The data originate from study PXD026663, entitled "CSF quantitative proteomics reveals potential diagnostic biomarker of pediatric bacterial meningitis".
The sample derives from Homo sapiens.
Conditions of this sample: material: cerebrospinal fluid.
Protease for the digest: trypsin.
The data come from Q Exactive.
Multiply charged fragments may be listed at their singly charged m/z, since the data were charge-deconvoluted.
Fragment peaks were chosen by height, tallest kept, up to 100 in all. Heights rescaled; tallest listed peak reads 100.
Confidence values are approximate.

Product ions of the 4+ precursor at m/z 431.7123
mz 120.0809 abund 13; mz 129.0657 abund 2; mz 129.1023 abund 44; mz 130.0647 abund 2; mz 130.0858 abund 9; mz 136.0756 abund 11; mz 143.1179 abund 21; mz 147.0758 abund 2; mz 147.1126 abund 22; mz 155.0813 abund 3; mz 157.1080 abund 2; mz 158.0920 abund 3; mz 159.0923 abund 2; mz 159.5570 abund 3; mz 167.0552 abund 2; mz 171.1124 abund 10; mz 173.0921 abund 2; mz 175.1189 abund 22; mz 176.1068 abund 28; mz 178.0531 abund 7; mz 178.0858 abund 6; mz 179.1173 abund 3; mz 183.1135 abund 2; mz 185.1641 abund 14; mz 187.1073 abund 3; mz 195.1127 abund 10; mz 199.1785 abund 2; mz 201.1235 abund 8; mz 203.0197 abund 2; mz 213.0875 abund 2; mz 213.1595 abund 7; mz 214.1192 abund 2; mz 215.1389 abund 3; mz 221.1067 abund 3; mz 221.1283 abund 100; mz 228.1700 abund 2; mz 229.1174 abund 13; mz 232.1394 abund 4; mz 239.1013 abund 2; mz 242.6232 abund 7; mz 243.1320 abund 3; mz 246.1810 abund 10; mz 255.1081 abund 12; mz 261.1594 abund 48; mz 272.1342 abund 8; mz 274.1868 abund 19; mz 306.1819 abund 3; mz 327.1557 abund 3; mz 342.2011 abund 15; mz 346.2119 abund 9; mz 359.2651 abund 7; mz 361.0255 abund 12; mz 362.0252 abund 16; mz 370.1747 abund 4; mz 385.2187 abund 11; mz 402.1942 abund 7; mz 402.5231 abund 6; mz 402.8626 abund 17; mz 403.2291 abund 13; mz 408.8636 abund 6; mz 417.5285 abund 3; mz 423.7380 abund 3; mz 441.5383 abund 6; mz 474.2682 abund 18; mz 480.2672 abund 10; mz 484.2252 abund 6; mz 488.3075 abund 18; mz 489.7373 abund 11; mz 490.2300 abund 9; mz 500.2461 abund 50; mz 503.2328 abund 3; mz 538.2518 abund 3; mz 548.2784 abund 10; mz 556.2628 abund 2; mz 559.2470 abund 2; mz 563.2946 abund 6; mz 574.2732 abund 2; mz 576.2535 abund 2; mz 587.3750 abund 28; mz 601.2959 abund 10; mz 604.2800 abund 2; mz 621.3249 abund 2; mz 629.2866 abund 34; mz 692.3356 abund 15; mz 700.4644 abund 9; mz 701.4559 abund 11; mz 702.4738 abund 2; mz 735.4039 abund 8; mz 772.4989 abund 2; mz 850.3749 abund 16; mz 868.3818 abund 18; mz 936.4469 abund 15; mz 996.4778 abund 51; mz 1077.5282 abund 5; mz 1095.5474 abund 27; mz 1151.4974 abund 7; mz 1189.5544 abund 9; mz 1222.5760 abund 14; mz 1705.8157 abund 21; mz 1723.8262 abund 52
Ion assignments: 157.1080 is y1-18, 158.0920 is y1-17, 175.1189 is y1, 255.1081 is b2-17, 272.1342 is b2, 274.1868 is y2, 385.2187 is b3, 403.2291 is y3, 408.8636 is y10^3, 417.5285 is b10^3, 474.2682 is y4, 484.2252 is b12^3, 489.7373 is y8-18^2, 490.2300 is y8-17^2, 500.2461 is b4, 548.2784 is y9^2, 576.2535 is b9^2, 601.2959 is a5, 604.2800 is y10-17^2, 629.2866 is b5, 850.3749 is y7-18, 868.3818 is y7, 996.4778 is y8, 1077.5282 is y9-18, 1095.5474 is y9, 1151.4974 is b9, 1723.8262 is prec
Proposed peptides:
1. DRLDEVKEQVAEVR with a calcium ion in place of two protons (+37.947 Da) (unlocalised), probability 0.90
Source protein: Apolipoprotein E (APOE, P02649)
Location: 245-258
Protein's organism: Homo sapiens
Precursor neutral mass: 1722.820 Da